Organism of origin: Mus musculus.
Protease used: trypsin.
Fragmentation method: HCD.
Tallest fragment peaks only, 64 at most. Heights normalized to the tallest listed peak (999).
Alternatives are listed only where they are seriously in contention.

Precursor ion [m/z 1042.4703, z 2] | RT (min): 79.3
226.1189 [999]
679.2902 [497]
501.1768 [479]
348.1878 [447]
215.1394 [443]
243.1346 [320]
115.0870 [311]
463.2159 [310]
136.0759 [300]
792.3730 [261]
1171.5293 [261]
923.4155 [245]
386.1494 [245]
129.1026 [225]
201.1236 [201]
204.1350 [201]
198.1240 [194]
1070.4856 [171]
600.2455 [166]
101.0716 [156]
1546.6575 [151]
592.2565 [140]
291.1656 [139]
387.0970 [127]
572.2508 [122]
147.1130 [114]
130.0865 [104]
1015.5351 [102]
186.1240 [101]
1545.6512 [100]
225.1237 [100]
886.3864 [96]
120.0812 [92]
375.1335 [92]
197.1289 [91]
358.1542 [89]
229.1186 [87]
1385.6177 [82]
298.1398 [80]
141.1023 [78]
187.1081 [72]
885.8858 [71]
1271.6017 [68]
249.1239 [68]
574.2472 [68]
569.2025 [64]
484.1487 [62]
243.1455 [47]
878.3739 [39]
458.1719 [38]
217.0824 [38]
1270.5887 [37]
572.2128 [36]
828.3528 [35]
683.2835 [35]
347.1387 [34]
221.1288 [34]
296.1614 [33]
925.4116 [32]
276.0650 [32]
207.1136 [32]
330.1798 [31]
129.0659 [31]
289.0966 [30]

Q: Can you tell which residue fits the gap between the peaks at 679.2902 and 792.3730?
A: The spacing comes out at 113.0828. That corresponds to leucine or isoleucine (L/I), residue mass 113.0841.

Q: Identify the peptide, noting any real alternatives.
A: ELAPQC(+57.02)DVTFMLSEDGSGK, probability 0.99

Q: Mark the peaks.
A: 101.0716 is immonium Q, 120.0812 is immonium F, 129.1026 is y1-H2O, 130.0865 is y1-NH3, 147.1130 is y1, 186.1240 is y2-H2O, 187.1081 is y2-NH3, 198.1240 is internal PQ-CO, 201.1236 is internal VT, 204.1350 is y2, 215.1394 is a2, 217.0824 is internal SE, 221.1288 is internal TF-CO, 225.1237 is b2-H2O, 226.1189 is internal PQ, 243.1346 is b2, 249.1239 is internal TF, 276.0650 is internal C(+57.02)D, 289.0966 is internal QC(+57.02), 291.1656 is y3, 296.1614 is b3-H2O, 330.1798 is y4-H2O, 348.1878 is y4, 375.1335 is internal C(+57.02)DV, 386.1494 is internal PQC(+57.02), 463.2159 is y5, 501.1768 is internal PQC(+57.02)D, 574.2472 is y6-H2O, 592.2565 is y6, 600.2455 is internal PQC(+57.02)DV, 679.2902 is y7, 792.3730 is y8, 828.3528 is y15-H2O(2+), 885.8858 is y16(2+), 886.3864 is y16(2+) iso1, 923.4155 is y9, 1070.4856 is y10, 1171.5293 is y11, 1270.5887 is y12, 1385.6177 is y13, 1545.6512 is y14, 1546.6575 is y14 iso1